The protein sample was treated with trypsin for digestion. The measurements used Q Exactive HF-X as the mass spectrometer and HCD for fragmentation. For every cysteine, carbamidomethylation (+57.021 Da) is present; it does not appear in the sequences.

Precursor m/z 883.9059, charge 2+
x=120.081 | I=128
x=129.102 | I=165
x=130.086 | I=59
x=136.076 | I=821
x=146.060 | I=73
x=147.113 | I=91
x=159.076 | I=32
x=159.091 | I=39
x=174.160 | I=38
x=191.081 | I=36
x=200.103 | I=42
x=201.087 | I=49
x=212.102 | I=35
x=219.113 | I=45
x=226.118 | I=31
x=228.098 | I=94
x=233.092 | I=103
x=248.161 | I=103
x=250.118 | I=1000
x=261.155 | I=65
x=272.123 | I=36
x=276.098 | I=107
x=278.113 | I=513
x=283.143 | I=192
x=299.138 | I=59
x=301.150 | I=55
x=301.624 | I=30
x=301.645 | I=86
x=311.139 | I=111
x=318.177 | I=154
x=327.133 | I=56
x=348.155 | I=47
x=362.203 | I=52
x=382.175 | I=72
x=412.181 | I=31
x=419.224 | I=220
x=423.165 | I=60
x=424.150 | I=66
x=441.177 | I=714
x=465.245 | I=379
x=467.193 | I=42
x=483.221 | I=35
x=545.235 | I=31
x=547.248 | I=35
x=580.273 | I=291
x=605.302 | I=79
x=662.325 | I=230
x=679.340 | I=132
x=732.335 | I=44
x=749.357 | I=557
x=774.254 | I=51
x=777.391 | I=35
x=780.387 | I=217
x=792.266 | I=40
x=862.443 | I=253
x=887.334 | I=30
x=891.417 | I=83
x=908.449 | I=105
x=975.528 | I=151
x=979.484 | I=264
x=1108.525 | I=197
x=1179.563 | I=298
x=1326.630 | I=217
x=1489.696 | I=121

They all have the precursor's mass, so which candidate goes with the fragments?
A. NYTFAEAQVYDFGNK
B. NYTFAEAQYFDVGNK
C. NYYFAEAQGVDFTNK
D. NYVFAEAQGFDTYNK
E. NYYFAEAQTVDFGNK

Option E. Ion types: b and y; matched: 7 for A, 6 for B, 12 for C, 4 for D and 15 for E.

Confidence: confident
Annotation:
120.081,F immonium
129.102,y1-H2O+
130.086,y1-NH3+
136.076,Y immonium
147.113,y1+
200.103,internal-AQ
201.087,internal-AE
219.113,internal-FA
250.118,a2+
261.155,y2+
272.123,internal-AEA
278.113,b2+
283.143,internal-YF-CO
299.138,internal-YY-CO
301.150,y3-NH3+
311.139,internal-YF
318.177,y3+
327.133,internal-YY
348.155,internal-FAE
382.175,internal-YFA
423.165,b3-H2O+
424.150,b3-NH3+
441.177,b3+
465.245,y4+
580.273,y5+
679.340,y6+
780.387,y7+
891.417,y8-NH3+
908.449,y8+
979.484,y9+
1108.525,y10+
1179.563,y11+
1326.630,y12+
1489.696,y13+